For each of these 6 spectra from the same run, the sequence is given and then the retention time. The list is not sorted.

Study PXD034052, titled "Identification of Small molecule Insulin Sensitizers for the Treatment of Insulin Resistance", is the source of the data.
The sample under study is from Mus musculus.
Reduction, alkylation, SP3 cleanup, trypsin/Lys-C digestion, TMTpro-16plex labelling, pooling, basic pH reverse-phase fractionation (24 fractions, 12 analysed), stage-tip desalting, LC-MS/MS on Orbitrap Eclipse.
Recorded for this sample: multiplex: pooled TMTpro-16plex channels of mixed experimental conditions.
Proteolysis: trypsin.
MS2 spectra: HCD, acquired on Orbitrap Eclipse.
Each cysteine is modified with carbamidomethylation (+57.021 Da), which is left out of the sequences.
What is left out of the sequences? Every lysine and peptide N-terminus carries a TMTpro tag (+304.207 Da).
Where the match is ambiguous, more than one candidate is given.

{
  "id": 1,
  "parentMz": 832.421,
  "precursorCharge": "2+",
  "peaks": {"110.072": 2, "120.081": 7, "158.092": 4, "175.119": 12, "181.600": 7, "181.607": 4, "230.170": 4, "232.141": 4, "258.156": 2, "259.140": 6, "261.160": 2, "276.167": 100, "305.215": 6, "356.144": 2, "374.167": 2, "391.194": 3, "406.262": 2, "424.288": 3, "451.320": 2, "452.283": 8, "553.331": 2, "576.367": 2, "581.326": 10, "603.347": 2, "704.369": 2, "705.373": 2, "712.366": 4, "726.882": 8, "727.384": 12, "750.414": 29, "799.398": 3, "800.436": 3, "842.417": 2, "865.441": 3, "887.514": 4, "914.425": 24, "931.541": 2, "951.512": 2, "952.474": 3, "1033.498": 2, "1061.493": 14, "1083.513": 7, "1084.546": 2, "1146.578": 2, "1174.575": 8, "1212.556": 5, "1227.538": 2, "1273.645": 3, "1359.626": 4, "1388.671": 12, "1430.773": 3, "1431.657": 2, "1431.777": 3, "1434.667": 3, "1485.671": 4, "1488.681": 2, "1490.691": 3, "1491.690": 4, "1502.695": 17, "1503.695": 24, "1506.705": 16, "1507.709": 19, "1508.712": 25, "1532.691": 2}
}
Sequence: FEMSDFIVDTR (confidence 99%)
What each peak is: 120.081: F immonium; 158.092: y1-NH3; 175.119: y1; 258.156: y2-H2O; 259.140: y2-NH3; 261.160: internal FI; 276.167: y2; 305.215: whole tag; 374.167: y3-NH3; 391.194: y3; 424.288: a1; 452.283: b1; 553.331: a2; 581.326: b2; 603.347: y5; 712.366: b3; 750.414: y6; 799.398: b4; 865.441: y7; 914.425: b5; 952.474: y8; 1033.498: a6; 1061.493: b6; 1083.513: y9; 1146.578: a7; 1174.575: b7; 1212.556: y10; 1273.645: b8; 1388.671: b9
Elution time: 57.9 minutes

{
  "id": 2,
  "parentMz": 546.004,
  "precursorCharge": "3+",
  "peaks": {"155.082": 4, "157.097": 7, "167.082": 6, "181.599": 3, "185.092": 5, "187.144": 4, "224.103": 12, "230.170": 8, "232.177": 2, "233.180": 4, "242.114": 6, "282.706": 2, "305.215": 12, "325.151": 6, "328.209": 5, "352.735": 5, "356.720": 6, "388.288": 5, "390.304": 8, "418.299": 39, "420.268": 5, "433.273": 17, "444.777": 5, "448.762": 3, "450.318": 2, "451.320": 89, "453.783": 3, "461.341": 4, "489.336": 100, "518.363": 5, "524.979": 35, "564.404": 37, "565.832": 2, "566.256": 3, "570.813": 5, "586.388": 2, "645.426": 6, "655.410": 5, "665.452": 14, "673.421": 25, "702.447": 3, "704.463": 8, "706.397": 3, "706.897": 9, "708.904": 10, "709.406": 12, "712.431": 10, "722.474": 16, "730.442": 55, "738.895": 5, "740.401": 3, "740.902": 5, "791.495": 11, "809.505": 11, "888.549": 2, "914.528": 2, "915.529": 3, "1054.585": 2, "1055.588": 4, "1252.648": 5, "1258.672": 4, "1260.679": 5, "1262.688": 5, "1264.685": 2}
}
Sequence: LAPSGPSGTLK (confidence 99%)
What each peak is: 155.082: internal GP; 157.097: internal PS-CO; 167.082: internal PS-H2O; 185.092: internal PS; 224.103: internal PSG-H2O; 242.114: internal PSG; 282.706: y2++; 305.215: whole tag; 352.735: y4-H2O++; 390.304: a1; 418.299: b1; 444.777: y6-H2O++; 451.320: y1; 453.783: y6++; 461.341: a2; 489.336: b2; 564.404: y2; 586.388: b3; 645.426: a4; 655.410: b4-H2O; 665.452: y3; 673.421: b4; 702.447: a5; 704.463: y4-H2O; 712.431: b5-H2O; 722.474: y4; 730.442: b5; 791.495: y5-H2O; 809.505: y5; 888.549: y6-H2O; 914.528: b7; 1054.585: b9-H2O
Elution time: 23.4 minutes

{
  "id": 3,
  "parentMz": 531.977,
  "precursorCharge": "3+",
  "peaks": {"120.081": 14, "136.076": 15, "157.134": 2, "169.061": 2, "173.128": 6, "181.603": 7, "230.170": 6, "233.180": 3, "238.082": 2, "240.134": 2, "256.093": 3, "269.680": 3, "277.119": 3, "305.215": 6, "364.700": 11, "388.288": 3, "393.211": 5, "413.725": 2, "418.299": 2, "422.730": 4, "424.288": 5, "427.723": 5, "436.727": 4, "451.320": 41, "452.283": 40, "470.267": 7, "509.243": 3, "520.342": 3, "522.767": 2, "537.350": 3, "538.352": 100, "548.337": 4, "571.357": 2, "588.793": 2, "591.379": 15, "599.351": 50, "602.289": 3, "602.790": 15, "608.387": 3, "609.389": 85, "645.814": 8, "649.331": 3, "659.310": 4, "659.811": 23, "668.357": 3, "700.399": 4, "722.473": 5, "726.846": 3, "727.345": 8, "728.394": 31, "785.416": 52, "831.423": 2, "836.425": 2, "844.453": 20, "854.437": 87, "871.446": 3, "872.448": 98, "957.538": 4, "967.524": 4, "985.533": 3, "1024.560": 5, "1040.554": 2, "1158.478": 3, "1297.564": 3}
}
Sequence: FFEGSIASK (confidence 99%)
What each peak is: 120.081: F immonium; 269.680: y2++; 277.119: internal FE; 305.215: whole tag; 424.288: a1; 451.320: y1; 452.283: b1; 520.342: y2-H2O; 538.352: y2; 571.357: a2; 591.379: y3-H2O; 599.351: b2; 609.389: y3; 700.399: a3; 722.473: y4; 728.394: b3; 785.416: b4; 844.453: a5; 854.437: b5-H2O; 872.448: b5; 957.538: a6; 967.524: b6-H2O; 985.533: b6
Elution time: 39.9 minutes

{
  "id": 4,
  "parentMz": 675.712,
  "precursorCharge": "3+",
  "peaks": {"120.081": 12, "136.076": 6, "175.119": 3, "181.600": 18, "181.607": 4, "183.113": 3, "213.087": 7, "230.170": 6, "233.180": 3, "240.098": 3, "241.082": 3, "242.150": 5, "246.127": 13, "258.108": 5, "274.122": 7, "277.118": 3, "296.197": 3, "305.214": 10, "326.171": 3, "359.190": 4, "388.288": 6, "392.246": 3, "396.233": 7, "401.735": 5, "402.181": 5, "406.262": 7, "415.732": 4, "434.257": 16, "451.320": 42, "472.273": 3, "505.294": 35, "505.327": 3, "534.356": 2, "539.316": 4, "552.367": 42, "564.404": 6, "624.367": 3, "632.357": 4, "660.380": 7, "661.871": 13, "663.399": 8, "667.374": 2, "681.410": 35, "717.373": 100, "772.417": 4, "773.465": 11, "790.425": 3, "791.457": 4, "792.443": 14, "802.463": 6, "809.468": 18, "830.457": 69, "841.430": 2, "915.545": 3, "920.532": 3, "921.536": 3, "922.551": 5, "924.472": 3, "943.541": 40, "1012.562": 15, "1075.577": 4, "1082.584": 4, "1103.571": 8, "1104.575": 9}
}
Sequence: EAPDILCLQETK (confidence 99%)
What each peak is: 213.087: internal PD; 240.098: internal QE-H2O; 242.150: internal LQ; 246.127: internal LC-CO; 258.108: internal QE; 274.122: internal LC; 305.214: whole tag; 326.171: internal PDI; 396.233: y4-H2O++; 402.181: internal CLQ; 406.262: a1; 434.257: b1; 451.320: y1; 505.294: b2; 534.356: y2-H2O; 552.367: y2; 663.399: y3-H2O; 681.410: y3; 717.373: b4; 791.457: y4-H2O; 792.443: y4-NH3; 802.463: a5; 809.468: y4; 830.457: b5; 915.545: a6; 922.551: y5; 943.541: b6; 1075.577: a7; 1082.584: y6; 1103.571: b7; 1104.575: b7 isotope
Elution time: 44.9 minutes

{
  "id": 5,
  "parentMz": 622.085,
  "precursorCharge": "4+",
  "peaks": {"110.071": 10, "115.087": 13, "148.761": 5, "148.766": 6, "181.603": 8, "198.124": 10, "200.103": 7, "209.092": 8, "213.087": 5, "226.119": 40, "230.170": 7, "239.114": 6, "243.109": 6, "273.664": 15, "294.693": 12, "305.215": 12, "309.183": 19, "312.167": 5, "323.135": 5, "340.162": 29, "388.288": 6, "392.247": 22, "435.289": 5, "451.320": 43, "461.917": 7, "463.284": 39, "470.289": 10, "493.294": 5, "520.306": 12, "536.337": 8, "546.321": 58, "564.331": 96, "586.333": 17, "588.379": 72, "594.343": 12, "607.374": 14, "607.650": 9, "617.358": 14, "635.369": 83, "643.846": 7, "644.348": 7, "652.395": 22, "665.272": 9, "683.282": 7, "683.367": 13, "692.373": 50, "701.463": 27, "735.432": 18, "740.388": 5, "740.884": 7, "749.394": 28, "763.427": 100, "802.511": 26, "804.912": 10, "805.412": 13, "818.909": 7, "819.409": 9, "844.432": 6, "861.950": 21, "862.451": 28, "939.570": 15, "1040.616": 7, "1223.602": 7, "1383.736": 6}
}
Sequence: SATAQPQNPDMTHTIHK (confidence 99%)
What each peak is: 110.071: H immonium; 198.124: internal QP-CO; 200.103: internal AQ; 213.087: internal PD; 226.119: internal QP; 239.114: internal TH; 243.109: internal QN; 294.693: y2++; 305.215: whole tag; 340.162: internal PQN; 392.247: b1; 435.289: a2; 451.320: y1; 461.917: y9+++; 463.284: b2; 470.289: y5++; 536.337: a3; 546.321: b3-H2O; 564.331: b3; 586.333: y7++; 588.379: y2; 607.374: a4; 617.358: b4-H2O; 635.369: b4; 643.846: y8++; 644.348: y8++ isotope; 683.282: internal PQNPDM; 683.367: y9-H2O++; 692.373: y9++; 701.463: y3; 735.432: a5; 740.388: y10-H2O++; 740.884: y10-NH3++; 749.394: y10++; 763.427: b5; 802.511: y4; 804.912: y11-NH3++; 805.412: y11-NH3++ isotope; 861.950: y12++; 862.451: y12++ isotope; 939.570: y5; 1040.616: y6; 1383.736: y9
Elution time: 9.2 minutes

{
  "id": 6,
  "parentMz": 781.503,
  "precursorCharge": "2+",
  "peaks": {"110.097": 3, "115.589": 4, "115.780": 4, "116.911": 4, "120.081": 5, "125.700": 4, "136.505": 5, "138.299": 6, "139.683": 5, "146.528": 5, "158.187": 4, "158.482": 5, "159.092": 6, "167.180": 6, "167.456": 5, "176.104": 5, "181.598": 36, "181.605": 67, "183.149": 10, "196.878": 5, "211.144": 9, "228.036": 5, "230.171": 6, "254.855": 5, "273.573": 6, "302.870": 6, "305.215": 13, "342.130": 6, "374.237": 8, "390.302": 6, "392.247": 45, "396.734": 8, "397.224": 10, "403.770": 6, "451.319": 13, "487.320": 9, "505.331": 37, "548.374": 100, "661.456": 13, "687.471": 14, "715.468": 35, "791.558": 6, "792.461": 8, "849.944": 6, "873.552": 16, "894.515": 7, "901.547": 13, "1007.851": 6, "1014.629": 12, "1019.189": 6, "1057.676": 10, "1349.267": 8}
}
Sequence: SLPLWLPK (confidence 99%)
What each peak is: 159.092: W immonium; 183.149: internal LP-CO; 211.144: internal LP; 305.215: whole tag; 392.247: b1; 397.224: internal PLW; 451.319: y1; 487.320: b2-H2O; 505.331: b2; 548.374: y2; 661.456: y3; 687.471: a4; 715.468: b4; 873.552: a5; 901.547: b5; 1014.629: b6; 1057.676: y6
Elution time: 70.1 minutes